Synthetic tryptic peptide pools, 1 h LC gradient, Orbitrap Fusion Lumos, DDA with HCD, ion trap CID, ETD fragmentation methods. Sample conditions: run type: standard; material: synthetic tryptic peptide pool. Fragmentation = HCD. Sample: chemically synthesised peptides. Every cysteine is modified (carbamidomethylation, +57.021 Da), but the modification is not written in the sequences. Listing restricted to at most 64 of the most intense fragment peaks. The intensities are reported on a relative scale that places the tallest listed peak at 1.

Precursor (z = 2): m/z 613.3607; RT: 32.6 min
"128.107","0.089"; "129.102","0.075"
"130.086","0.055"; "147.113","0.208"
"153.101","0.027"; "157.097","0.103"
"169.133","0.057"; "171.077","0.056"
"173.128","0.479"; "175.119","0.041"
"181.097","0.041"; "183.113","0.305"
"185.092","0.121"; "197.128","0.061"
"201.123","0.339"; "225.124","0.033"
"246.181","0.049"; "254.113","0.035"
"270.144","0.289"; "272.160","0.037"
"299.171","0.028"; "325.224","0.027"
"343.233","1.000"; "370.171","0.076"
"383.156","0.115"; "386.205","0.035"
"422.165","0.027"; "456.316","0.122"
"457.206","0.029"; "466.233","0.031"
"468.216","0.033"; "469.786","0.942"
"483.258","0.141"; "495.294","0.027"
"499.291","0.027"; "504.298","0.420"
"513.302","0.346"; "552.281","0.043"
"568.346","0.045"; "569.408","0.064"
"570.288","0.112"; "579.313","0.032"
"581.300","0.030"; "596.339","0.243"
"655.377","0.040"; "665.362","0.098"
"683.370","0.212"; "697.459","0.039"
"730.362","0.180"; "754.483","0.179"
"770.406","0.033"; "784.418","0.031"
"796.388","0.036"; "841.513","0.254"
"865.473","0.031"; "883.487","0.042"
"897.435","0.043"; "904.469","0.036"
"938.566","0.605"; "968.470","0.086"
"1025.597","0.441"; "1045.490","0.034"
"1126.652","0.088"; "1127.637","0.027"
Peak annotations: 147.113: y1 +K, 246.181: y2 +V, 343.233: y3 +P, 456.316: y4 +I, 697.459: y6 +QL, 754.483: y7 +G, 841.513: y8 +S, 938.566: y9 +P, 469.786: y9^2+, 1025.597: y10 +S, 513.302: y10^2+, 1126.652: y11 +T, 201.123: b2 +VT, 770.406: b8, 883.487: b9 +I, 129.102: y1-H2O, 130.086: y1-NH3, 325.224: y3-H2O, 504.298: y10-H2O^2+, 183.113: b2-H2O, 270.144: b3-H2O, 865.473: b9-H2O, 173.128: a2, 157.097: int SP-CO, 169.133: int PV-CO, 185.092: int SP, 197.128: int PV, 299.171: int GQL, 370.171: int PSGQ, 386.205: int SGQL, 483.258: int PSGQL, 596.339: int PSGQLI, 1127.637: y11 iso1
First choice: VTSPSGQLIPVK
Est. probability: 0.99
PTMs: none
Elemental formula: C55H96N14O17
Theoretical neutral mass: 1224.7078 Da
Error: -0.8 ppm
Backbone bonds with an ion: 10 of 11
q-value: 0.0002
Precursor neutral mass: 1224.707 Da